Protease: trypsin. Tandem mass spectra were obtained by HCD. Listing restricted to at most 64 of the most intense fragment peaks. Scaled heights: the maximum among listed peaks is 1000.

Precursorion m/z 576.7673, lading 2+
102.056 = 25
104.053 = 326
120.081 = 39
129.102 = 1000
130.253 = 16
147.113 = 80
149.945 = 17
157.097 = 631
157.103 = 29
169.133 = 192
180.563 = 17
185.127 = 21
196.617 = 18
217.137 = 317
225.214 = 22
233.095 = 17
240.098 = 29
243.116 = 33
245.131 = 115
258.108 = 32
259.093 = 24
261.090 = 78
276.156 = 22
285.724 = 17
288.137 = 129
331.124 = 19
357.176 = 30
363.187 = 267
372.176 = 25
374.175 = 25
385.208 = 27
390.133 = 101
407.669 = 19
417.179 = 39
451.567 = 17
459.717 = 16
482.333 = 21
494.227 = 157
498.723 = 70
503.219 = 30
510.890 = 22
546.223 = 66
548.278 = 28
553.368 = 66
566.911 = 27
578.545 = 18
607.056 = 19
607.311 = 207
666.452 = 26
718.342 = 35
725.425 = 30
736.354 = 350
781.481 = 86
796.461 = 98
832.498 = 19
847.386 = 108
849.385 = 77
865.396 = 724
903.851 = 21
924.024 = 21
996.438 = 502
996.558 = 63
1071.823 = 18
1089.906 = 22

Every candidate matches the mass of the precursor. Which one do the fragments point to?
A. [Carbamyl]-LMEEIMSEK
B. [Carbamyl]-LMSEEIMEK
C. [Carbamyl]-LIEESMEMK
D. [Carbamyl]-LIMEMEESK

Pick A, [Carbamyl]-LMEEIMSEK. Series b and y, matched ions: 13 for A, 7 for B, 4 for C and 5 for D.

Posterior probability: 99%
Assigned peaks:
ion	m/z
y1	147.113
y2	276.156
y3	363.187
y4	494.227
y5	607.311
y6	736.354
y7	865.396
y8	996.438
y8 2+	498.723
b1	157.097
b2	288.137
b3	417.179
b4	546.223
y6-H2O	718.342
y7-H2O	847.386
a1	129.102
int(IM-CO)	217.137
int(ME-CO)	233.095
int(IM)	245.131
int(EE)	259.093
int(ME)	261.090
int(EEI)	372.176
int(EIM)	374.175
int(MEE)	390.133
int(MEEI)	503.219
immonium E	102.056
immonium M	104.053